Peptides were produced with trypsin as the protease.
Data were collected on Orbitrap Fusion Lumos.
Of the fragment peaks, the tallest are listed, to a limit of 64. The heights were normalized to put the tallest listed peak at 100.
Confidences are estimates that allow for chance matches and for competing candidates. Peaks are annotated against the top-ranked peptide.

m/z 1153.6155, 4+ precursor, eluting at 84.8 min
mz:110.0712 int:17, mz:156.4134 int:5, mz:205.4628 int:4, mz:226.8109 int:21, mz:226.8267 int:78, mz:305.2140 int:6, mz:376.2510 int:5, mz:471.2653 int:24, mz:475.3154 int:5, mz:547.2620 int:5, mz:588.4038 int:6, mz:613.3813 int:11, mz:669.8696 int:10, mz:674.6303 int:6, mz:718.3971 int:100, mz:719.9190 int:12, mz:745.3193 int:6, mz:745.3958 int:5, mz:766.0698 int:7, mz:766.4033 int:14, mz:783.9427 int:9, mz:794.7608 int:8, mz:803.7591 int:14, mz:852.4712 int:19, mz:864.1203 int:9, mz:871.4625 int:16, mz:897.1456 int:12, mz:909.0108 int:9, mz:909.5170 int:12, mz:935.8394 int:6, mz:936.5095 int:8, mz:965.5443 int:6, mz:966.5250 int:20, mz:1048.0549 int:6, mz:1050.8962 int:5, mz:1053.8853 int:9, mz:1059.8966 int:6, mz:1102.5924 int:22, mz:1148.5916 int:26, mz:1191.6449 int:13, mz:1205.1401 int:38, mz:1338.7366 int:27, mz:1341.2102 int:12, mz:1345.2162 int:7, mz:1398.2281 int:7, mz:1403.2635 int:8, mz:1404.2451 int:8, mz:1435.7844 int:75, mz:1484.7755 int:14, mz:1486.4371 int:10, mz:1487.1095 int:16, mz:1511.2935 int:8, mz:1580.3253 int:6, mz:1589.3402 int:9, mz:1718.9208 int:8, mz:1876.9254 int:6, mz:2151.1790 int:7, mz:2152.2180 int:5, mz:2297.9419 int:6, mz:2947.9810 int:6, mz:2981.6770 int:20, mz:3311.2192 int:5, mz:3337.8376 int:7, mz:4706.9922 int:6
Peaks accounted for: 110.0712 is imm H; 305.2140 is tag ion; 471.2653 is y4+; 613.3813 is b5++; 669.8696 is y13++; 718.3971 is y14++; 766.0698 is b14+++; 766.4033 is b14+++ isotope; 783.9427 is b8++; 803.7591 is b15+++; 852.4712 is b9++; 871.4625 is y8+; 909.0108 is b10++; 909.5170 is b10++ isotope; 935.8394 is b19+++; 966.5250 is b11++; 1048.0549 is b12++; 1148.5916 is b14++; 1205.1401 is b15++; 1338.7366 is y13+; 1345.2162 is b18-NH3++; 1398.2281 is y26++; 1403.2635 is b19++; 1435.7844 is y14+; 1511.2935 is b21-H2O++; 1580.3253 is b22-NH3++
Hits:
1. (tmtpro)-LFNNK(tmtpro)PDEHLDYSNIPTVVFSHPPIGTVGLTEPQAR | 90%
PTMs: a TMTpro tag on the N-terminus and a TMTpro tag on K5
Elemental formula: C197[13C]14H326N50[15N]4O61
Monoisotopic mass: 4610.4419 Da
Cleavages seen: 13 of 35
Observed mass: 4610.433 Da
Order not shown by the fragments: L1-K5, P6-E8, S13-N14, P16-V19, F20-H22, P24-V28, G29-E32, P33-R36